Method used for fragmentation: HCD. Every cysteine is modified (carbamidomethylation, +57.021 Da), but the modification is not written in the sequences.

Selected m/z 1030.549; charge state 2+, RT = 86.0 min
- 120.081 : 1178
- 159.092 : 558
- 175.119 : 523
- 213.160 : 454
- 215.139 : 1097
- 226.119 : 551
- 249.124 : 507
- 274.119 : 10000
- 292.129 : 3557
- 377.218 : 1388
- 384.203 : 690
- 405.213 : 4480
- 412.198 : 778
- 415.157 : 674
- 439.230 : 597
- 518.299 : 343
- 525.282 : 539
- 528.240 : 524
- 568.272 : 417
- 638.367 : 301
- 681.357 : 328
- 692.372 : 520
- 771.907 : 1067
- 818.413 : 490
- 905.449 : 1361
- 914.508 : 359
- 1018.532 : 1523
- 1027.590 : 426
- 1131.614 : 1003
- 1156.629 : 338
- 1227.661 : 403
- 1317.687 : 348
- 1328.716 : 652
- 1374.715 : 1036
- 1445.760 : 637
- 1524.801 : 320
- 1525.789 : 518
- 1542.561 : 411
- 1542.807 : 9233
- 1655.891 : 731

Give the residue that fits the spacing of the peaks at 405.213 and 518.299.
Difference 113.086, in line with leucine or isoleucine (L/I) (residue mass 113.084).

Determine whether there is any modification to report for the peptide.
Yes, this peptide has carbamylation on the N-terminus.

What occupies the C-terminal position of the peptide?
It is arginine (R).

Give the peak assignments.
ion	m/z
y1 +R	175.119
y3 +TY	439.230
y4 +E	568.272
y5 +L	681.357
y6 +H	818.413
y7 +S	905.449
y8 +L	1018.532
y9 +I	1131.614
y10 +W	1317.687
y11 +G	1374.715
y12 +A	1445.760
y13 +P	1542.807
y13²⁺	771.907
y14 +L	1655.891
b2 +(+43.01)-TF	292.129
b3 +L	405.213
b4 +L	518.299
y13-H2O	1524.801
y13-NH3	1525.789
b2-H2O	274.119
a3	377.218
int PAG	226.119
int PAGW	412.198
int PAGWI	525.282
int PAGWIL	638.367
immonium F	120.081
immonium W	159.092

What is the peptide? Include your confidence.
(+43.01)-TFLLPAGWILSHLETYR
Match probability: 0.99
Next best: none close

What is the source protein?
Cytochrome c oxidase subunit 8A, mitochondrial (COX8A, P10176), residues 50 to 66.